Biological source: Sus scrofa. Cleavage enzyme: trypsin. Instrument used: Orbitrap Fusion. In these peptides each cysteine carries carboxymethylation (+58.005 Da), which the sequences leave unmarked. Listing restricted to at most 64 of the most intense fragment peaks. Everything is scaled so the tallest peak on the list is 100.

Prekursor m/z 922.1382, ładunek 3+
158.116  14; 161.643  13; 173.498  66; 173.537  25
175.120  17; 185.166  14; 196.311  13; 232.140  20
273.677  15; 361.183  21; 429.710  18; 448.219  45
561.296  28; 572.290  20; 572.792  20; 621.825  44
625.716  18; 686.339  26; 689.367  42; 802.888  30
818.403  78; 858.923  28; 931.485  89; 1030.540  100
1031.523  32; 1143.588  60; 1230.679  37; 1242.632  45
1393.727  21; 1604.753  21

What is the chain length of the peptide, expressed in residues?
The peptide has 25 residues.

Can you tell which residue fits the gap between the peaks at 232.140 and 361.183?
The gap equals 129.043 and corresponds to glutamate (E), which has a residue mass of 129.043.

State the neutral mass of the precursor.
It is 2763.393 Da, since (m/z − 1.00728) × 3 gives that value.

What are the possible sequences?
APPNAYTVTDLVEYSIVIEQLSEGR (99%)

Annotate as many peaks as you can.
175.120 is y1, 232.140 is y2, 361.183 is y3, 448.219 is y4, 561.296 is y5, 689.367 is y6, 818.403 is y7, 931.485 is y8, 1030.540 is y9, 1143.588 is b11, 1230.679 is y11, 1242.632 is b12, 1393.727 is y12, 1604.753 is b15-NH3

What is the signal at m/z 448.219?
For m/z 448.219, the assignment is y4: the last 4 residues (SEGR), charge 1+.